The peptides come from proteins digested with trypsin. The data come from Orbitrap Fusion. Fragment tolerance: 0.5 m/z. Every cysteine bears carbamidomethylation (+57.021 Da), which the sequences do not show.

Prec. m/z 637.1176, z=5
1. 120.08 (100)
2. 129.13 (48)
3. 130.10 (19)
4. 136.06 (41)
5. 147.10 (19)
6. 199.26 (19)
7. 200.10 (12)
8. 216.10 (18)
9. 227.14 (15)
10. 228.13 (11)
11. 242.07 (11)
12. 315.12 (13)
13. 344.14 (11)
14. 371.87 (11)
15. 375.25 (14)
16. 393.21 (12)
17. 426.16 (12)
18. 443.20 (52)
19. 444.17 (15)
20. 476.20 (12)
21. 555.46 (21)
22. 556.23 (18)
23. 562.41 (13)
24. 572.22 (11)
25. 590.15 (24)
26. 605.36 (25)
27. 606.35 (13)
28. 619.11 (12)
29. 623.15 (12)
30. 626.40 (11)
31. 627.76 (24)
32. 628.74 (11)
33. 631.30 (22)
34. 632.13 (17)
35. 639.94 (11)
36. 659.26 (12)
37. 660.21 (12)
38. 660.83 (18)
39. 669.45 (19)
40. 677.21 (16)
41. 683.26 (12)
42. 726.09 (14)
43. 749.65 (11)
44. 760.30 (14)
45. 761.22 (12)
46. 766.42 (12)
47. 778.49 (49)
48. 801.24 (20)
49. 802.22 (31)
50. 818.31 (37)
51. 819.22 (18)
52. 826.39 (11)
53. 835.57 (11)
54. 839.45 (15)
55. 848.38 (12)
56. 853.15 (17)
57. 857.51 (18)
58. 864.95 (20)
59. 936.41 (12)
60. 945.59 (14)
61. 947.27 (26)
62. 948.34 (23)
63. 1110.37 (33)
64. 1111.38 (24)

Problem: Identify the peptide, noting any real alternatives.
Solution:
1) KSQVFSTASDNQHTVTIQVYEGERPMTK (very strong, 99%)

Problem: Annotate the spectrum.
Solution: y1 147.10; y4 476.20; y7 818.31; y8 947.27; y9 1110.37; y10^2+ 605.36; y11^2+ 669.45; y21^3+ 802.22; y23^3+ 864.95; b2 216.10; b3 344.14; b4 443.20; b5 590.15; b6 677.21; b9 936.41; b14^2+ 766.42; y1-H2O 129.13; b4-NH3 426.16; b6-H2O 659.26; b7-H2O 760.30; b16-H2O^2+ 857.51; y20^3+ or b7 778.49; imm(F) 120.08; imm(Y) 136.06; b4 isotope 444.17; y7 isotope 819.22; y9 isotope 1111.38

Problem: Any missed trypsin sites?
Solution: 1 missed, following K1.

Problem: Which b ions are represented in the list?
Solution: b2, b3, b4, b5, b6, b9 and b14.